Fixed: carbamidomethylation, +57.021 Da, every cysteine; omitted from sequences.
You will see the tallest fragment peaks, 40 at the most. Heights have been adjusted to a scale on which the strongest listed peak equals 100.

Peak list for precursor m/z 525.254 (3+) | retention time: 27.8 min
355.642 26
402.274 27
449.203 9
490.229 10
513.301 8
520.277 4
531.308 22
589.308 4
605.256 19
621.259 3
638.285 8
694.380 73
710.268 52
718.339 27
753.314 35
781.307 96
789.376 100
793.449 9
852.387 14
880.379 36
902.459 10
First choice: NVGSNVDAVYEVGVK with an aluminium ion in place of three protons (+23.958 Da) (unlocalised) - 0.40
Precursor neutral mass: 1572.740 Da
Interpreted peaks:
402.27 → y4
531.31 → y5
694.38 → y6
793.45 → y7
710.27 → b7
781.31 → b8
880.38 → b9
513.30 → y5-H2O
753.31 → a8
852.39 → a9
449.20 → int YEVG

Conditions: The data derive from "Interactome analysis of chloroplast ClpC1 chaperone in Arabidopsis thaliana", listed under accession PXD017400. In terms of species, the sample is from Arabidopsis thaliana. Experimental condition: material: rosette leaf, StrepTactin affinity eluate. Digestion protease: trypsin. Data acquired on Q Exactive.